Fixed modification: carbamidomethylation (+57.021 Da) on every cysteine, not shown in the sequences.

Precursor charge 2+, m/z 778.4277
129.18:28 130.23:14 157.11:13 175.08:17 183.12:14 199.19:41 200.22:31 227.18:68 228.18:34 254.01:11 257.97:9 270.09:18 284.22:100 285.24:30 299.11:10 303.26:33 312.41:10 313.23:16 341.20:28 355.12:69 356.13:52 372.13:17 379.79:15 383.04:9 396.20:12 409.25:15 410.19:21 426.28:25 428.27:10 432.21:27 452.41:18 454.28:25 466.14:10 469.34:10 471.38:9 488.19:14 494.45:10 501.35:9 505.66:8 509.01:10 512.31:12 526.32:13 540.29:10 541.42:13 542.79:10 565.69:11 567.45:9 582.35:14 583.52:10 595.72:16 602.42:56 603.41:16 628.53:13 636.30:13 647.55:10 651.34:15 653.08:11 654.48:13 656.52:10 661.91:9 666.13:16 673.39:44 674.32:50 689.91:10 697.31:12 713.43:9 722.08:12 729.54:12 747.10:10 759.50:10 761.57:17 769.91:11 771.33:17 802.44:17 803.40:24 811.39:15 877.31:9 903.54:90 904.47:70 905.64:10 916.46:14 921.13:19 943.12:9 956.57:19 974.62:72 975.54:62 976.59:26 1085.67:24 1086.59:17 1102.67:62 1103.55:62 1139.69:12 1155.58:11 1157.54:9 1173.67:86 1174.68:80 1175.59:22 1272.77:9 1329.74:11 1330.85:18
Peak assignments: 175.08: y1 +R, 303.26: y2 +Q, 432.21: y3 +E, 602.42: y5 +GI, 673.39: y6 +A, 802.44: y7 +E, 903.54: y8 +T, 452.41: y8²⁺, 974.62: y9 +A, 1102.67: y10 +Q, 1173.67: y11 +A, 1272.77: y12 +V, 1329.74: y13 +G, 722.08: y14²⁺ +L, 227.18: b2 +LL, 284.22: b3 +G, 454.28: b5 +VA, 582.35: b6 +Q, 956.57: y9-H2O, 199.19: a2, 603.41: y5 iso1, 1174.68: y11 iso1
Proposed peptide: LLGVAQATEAGIEQR [secure, 99%]
Chemical formula: C66H114N20O23
Calculated mass: 1554.8366 Da
Precursor mass error: +2.7 ppm
Residues the ladder does not order: G11-I12

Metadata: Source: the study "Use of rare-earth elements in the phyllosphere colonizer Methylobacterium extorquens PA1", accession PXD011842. The sample is from Methylorubrum extorquens PA1. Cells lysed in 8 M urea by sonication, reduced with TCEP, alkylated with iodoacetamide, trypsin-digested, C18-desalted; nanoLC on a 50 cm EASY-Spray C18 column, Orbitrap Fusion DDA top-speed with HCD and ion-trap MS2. Sample conditions: strain: PA1; material: bacterial cells. The peptides result from digestion with trypsin. These are HCD spectra acquired on Orbitrap Fusion. MS2 resolution: low (0.5 m/z tolerance).